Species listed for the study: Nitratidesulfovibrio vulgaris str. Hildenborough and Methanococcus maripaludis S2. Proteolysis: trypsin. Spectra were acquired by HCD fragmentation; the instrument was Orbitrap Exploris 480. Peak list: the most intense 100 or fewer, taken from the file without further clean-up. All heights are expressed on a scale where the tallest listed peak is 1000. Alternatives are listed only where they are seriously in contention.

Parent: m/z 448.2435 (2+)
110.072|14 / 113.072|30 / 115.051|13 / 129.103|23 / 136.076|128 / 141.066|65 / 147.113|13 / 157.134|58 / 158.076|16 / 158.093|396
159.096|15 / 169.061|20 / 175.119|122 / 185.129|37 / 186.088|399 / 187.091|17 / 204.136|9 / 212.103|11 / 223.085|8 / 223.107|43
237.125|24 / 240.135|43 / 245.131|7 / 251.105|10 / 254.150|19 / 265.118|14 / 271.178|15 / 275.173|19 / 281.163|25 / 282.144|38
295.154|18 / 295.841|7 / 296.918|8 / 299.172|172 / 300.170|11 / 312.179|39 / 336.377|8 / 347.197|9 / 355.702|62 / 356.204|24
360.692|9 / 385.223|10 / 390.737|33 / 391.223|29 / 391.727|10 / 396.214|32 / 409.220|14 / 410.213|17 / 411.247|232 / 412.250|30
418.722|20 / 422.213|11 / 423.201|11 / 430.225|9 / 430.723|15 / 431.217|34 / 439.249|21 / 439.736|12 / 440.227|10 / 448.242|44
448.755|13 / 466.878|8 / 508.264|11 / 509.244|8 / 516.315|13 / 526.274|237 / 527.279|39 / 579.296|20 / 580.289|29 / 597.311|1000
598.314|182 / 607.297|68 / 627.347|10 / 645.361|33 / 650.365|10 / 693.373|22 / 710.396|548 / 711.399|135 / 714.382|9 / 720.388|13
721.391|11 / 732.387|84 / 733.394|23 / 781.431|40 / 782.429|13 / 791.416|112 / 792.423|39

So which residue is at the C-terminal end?
Arginine (R).

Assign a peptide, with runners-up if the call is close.
1. NAIADVHR - near certain, 98%

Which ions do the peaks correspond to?
110.072 [immonium H]; 157.134 [AI-CO internal]; 158.093 [a2]; 159.096 [a2 iso1]; 169.061 [b2-NH3]; 175.119 [y1]; 185.129 [AI internal]; 186.088 [b2]; 187.091 [b2 iso1]; 271.178 [a3]; 281.163 [b3-H2O]; 282.144 [b3-NH3]; 295.154 [y2-NH3]; 299.172 [b3]; 312.179 [y2]; 355.702 [y6^2]; 356.204 [y6^2 iso1]; 391.223 [y7^2]; 391.727 [y7^2 iso1]; 411.247 [y3]; 412.250 [y3 iso1]; 423.201 [ADVH internal]; 448.242 [precursor^2]; 508.264 [y4-H2O]; 509.244 [y4-NH3]; 526.274 [y4]; 527.279 [y4 iso1]; 579.296 [y5-H2O]; 580.289 [y5-NH3]; 597.311 [y5]; 598.314 [y5 iso1]; 693.373 [y6-NH3]; 710.396 [y6]; 711.399 [y6 iso1]; 781.431 [y7]; 782.429 [y7 iso1]

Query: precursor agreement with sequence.
The theoretical value, m/z 448.2409, yields a relative error of +5.9 ppm.

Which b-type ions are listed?
b2 and b3.

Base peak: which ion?
Peak at m/z 597.311, assigned y5: the last 5 residues (ADVHR), charge 1+.